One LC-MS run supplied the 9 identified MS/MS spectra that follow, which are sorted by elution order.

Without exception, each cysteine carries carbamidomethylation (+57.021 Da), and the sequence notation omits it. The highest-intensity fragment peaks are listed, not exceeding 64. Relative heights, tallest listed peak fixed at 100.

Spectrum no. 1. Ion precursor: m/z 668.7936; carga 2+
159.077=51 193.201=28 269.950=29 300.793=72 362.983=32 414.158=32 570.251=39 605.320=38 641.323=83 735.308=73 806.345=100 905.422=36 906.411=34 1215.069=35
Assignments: b2 (159.077), b5-H2O (414.158), y6 (735.308), y7 (806.345), y8 (905.422)
Possible identities:
1. TGTGDVATCDSPR, fairly high
Mods: only the fixed ones; Chemical formula: C51H85N17O23S; Calculated monoisotopic mass: 1335.5725 Da; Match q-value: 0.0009

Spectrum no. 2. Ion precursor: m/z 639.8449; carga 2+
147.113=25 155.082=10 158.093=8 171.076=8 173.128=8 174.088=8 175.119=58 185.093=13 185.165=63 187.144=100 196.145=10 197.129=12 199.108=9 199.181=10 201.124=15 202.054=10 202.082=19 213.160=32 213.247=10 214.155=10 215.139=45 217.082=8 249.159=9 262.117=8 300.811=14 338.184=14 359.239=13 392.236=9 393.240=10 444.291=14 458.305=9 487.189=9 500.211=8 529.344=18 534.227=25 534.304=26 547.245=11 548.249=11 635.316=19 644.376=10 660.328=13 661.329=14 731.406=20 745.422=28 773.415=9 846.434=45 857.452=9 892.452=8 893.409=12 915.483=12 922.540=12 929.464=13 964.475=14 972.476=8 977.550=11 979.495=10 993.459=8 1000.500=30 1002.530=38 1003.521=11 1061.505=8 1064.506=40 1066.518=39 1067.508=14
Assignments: y1-NH3 (158.093), y1 (175.119), a2 (185.165), b2 (213.160), y3 (359.239), y4 (458.305), y5 (529.344), b6 (635.316), y6 (644.376), y7 (745.422), y8 (892.452), y9-CH4SO (915.483), y9 (979.495), y10 (1066.518)
Possible identities:
1. VLSSM[Oxidation]TDAVLAR, fairly high
Mods: oxidation on M5; Chemical formula: C53H95N15O19S; Calculated monoisotopic mass: 1277.6649 Da; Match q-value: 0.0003

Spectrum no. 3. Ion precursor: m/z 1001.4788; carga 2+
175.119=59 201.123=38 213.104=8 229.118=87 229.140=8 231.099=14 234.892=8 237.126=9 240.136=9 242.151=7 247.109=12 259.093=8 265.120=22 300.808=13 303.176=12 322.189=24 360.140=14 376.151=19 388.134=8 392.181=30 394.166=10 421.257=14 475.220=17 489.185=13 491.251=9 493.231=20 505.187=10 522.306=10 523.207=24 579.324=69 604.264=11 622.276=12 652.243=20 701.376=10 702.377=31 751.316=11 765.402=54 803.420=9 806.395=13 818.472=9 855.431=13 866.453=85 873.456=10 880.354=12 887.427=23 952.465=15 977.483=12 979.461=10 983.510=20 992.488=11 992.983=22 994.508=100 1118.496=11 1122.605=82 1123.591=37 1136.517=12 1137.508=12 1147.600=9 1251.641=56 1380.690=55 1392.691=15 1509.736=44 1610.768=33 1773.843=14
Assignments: y1 (175.119), a2 (201.123), b2 (229.118), internal-TE (231.099), internal-YT-CO (237.126), internal-YT-H2O (247.109), internal-EE (259.093), internal-YT (265.120), y2 (322.189), internal-TEE (360.140), internal-EEE (388.134), b3 (392.181), y3 (421.257), b4-H2O (475.220), internal-TEEE (489.185), b4 (493.231), y4 (522.306), internal-EYTE (523.207), y5 (579.324), b5-H2O (604.264), b5 (622.276), b6 (751.316), y6 (765.402), y7 (866.453), b7 (880.354), y14(2+) (887.427), y8-NH3 (977.483), prec-H2O(2+) (992.488), prec-NH3(2+) (992.983), y8 (994.508), b9-H2O (1118.496), y9 (1122.605), b9 (1136.517), y10 (1251.641), y11 (1380.690), y12 (1509.736), y13 (1610.768), y14 (1773.843)
Possible identities:
1. VEYTEEEKQTWGTVFR, high
Mods: none; Chemical formula: C90H132N22O30; Calculated monoisotopic mass: 2000.9480 Da; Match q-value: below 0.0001

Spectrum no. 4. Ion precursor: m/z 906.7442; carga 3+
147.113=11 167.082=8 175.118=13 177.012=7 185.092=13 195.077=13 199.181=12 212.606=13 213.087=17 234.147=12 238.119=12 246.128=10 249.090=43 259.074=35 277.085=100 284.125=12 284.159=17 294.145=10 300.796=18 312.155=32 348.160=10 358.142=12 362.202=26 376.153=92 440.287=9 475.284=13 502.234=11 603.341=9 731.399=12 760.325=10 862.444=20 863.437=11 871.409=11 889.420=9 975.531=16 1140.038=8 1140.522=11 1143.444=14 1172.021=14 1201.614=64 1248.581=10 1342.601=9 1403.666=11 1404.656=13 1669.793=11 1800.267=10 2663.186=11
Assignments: y1 (147.113), b2-CH4SO (213.087), y2 (234.147), a2 (249.090), b2-H2O (259.074), b2 (277.085), b3-CH4SO (312.155), a3 (348.160), b3-H2O (358.142), y4 (362.202), b3 (376.153), y5 (475.284), internal-ELMQ (502.234), y6 (603.341), y7 (731.399), y8 (862.444), y9 (975.531), y22-CH4SO(2+) (1140.038), y22(2+) (1172.021), y11 (1201.614), y13 (1403.666), y15 (1669.793)
Possible identities:
1. M[Oxidation]EVGPTM[Oxidation]VGDEHSDPELMQQLGASK, high
Mods: oxidation on M1 and oxidation on M7; Chemical formula: C111H180N30O43S3; Calculated monoisotopic mass: 2717.1983 Da; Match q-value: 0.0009

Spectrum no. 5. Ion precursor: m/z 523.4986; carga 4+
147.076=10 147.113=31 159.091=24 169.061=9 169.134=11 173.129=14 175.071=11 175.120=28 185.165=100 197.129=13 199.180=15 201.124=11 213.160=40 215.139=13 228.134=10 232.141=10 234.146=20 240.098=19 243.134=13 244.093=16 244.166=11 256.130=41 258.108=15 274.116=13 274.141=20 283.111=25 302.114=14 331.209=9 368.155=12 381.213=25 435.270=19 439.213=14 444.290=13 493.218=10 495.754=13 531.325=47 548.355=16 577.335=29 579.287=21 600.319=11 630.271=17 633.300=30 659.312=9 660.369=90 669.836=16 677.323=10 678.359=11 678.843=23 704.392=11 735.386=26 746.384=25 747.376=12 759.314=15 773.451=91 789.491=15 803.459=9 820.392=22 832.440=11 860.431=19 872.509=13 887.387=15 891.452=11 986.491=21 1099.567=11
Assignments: imm W (159.091), y1 (175.120), y4 (493.218), y5 (630.271), b6-H2O (659.312), b6 (677.323), y6 (759.314), y7 (887.387)
Possible identities:
1. KNFEASLDWLQEHACSR, fairly high
Mods: only the fixed ones; Chemical formula: C90H135N27O29S; Calculated monoisotopic mass: 2089.9640 Da; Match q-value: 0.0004
Another precursor seems to contribute: SSVLESLVGR (2+), giving b2 (175.071), y2 (232.141), b3 (274.141), y3 (331.209), y4 (444.290), y5 (531.325), y6 (660.369), y7 (773.451)

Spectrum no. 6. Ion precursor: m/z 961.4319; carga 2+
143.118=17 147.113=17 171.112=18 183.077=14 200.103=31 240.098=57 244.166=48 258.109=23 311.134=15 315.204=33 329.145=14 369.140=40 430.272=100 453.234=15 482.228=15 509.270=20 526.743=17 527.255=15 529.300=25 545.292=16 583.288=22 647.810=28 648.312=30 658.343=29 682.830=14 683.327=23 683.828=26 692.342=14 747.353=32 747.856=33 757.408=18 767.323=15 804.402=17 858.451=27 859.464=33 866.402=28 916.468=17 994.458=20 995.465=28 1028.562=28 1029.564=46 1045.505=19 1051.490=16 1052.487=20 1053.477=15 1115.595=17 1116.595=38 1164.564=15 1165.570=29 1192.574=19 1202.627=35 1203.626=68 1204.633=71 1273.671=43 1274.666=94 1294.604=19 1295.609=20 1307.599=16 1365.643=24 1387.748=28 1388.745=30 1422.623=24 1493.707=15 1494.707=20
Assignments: y1 (147.113), b2-H2O (240.098), b2 (258.109), y3-H2O (315.204), b3-H2O (369.140), b4-H2O (482.228), y5 (545.292), y8 (916.468), y9 (1045.505), y10 (1192.574), y11 (1307.599), y12 (1422.623)
Possible identities:
1. EQELDDFEEELDPSVK, high
Mods: none; Chemical formula: C82H124N18O35; Calculated monoisotopic mass: 1920.8476 Da; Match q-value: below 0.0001
Another precursor seems to contribute: KNHEEEVQGLEAQIASSGLTVEVDAPK (3+), giving y2 (244.166), y5 (529.300), y6 (658.343), y7 (757.408), y8 (858.451), b7 (866.402), b8 (994.458), y10 (1028.562), y11 (1115.595), b10 (1164.564), y12 (1202.627), y13 (1273.671)

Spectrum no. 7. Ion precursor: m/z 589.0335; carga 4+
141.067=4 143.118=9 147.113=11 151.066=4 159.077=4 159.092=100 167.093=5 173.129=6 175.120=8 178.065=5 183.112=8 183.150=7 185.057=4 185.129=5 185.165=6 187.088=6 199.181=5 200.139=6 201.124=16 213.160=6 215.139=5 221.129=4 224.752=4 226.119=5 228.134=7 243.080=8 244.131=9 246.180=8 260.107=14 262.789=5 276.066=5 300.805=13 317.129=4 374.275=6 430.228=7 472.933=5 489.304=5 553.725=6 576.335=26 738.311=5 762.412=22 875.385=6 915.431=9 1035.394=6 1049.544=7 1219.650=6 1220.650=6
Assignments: y1 (147.113), imm W (159.092), internal-SL-CO (173.129), internal-SL-H2O (183.112), internal-SL (201.124), internal-DK (244.131), y2 (246.180), b2 (260.107), internal-CD (276.066), y3 (374.275), internal-SDKV (430.228), y4 (489.304), y5 (576.335), y6 (762.412), b8 (1035.394), y8 (1049.544), y10 (1219.650), y10 M+1 (1220.650)
Possible identities:
1. VCCDYSLHVAVTWWSDKVK, high
Mods: only the fixed ones; Chemical formula: C106H157N27O30S2; Calculated monoisotopic mass: 2352.1031 Da; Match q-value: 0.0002

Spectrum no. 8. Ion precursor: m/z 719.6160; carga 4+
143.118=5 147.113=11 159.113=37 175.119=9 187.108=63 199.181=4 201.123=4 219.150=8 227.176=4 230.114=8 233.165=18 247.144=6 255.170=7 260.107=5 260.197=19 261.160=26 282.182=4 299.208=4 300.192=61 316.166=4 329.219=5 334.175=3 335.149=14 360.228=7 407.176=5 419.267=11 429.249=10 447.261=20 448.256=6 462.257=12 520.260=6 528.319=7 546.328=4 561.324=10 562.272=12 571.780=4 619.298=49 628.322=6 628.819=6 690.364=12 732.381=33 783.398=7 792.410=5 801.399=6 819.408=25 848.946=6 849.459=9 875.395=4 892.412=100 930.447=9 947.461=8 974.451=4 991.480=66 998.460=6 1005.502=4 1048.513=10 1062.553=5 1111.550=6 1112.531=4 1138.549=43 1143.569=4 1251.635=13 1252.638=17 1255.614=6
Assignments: y1 (147.113), y2 (260.197), b3 (329.219), y4 (462.257), y5 (561.324), b10(2+) (571.780), b11(2+) (628.322), b11(2+) M+1 (628.819), y6 (690.364), b15-H2O(2+) (783.398), b15(2+) (792.410), y7-H2O (801.399), y7 (819.408), b16(2+) (848.946), y8-NH3 (930.447), y8 (947.461), y18-H2O(2+) (991.480), b9 (1005.502), y9 (1048.513), b11 (1255.614)
Possible identities:
1. KSIPDTYAEHLIASGLMTQEEVSDIK, high
Mods: none; Chemical formula: C125H203N31O44S; Calculated monoisotopic mass: 2874.4321 Da; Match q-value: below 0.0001

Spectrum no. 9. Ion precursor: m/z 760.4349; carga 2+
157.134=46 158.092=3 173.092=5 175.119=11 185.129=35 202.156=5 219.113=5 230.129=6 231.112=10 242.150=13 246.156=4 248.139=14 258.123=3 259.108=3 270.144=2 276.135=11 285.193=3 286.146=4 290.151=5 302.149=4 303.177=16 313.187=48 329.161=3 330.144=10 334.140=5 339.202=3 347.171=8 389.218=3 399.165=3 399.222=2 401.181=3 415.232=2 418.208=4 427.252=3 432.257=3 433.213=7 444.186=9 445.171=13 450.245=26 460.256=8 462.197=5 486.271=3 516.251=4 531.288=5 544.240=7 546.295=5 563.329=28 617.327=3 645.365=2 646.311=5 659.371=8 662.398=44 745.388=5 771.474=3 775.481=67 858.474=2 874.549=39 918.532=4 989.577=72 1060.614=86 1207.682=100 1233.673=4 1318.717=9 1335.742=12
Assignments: a2 (157.134), y1-NH3 (158.092), y1 (175.119), b2 (185.129), internal-FA (219.113), internal-LQ (242.150), y2 (246.156), internal-QF-CO (248.139), internal-QF (276.135), a3 (285.193), y3 (303.177), b3 (313.187), internal-FAD (334.140), internal-QFA (347.171), internal-LQF (389.218), internal-ADVI (399.222), internal-DVIV (427.252), a4 (432.257), y4 (450.245), b4 (460.256), internal-QFAD (462.197), b5 (531.288), y5 (563.329), y6-NH3 (645.365), y12-H2O(2+) (659.371), y6 (662.398), b7 (745.388), y7 (775.481), b8 (858.474), y8 (874.549), y9 (989.577), y10 (1060.614), y11 (1207.682), y12-NH3 (1318.717), y12 (1335.742)
Possible identities:
1. ALQFADVIVLFGAR, high
Mods: none; Chemical formula: C72H114N18O18; Calculated monoisotopic mass: 1518.8558 Da; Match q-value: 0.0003

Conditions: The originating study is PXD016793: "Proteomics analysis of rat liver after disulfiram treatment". Biological source: Rattus norvegicus. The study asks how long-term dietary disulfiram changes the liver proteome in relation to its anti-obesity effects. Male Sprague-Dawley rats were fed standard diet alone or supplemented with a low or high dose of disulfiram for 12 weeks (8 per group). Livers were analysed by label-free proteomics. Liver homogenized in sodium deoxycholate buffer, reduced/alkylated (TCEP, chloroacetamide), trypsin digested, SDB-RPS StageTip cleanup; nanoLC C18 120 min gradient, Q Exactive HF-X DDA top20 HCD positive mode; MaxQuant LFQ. Recorded for this sample: strain: Sprague-Dawley; material: liver; treatment: disulfiram; dose: 100 mg/kg body weight; medium: standard diet; time: 12 weeks. Cleaved with trypsin. MS2 fragmentation method: HCD.